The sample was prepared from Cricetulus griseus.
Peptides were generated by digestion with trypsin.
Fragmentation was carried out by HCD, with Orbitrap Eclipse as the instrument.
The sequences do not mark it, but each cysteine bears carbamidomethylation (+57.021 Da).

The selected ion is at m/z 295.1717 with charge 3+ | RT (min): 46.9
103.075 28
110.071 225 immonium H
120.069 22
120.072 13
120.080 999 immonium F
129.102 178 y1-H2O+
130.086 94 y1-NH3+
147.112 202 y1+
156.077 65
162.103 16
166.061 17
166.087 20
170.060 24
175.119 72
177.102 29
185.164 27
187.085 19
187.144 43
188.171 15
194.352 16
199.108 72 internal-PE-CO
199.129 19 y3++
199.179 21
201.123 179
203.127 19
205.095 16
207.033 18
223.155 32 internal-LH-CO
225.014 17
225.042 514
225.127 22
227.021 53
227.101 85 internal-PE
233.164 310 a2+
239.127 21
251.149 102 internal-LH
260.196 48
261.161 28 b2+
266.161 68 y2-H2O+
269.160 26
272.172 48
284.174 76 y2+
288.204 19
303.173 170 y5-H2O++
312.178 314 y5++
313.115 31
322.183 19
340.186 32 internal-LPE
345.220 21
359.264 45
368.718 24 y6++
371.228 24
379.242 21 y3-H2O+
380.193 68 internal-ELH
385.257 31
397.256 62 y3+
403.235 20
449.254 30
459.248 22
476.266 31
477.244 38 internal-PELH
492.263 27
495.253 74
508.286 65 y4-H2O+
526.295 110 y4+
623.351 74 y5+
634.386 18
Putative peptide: FLPELHK
Assignment confidence: 99%
Modifications: none | Elemental formula: C43H66N10O10 | Precursor error: -3.5 ppm | Intensity explained: 65% | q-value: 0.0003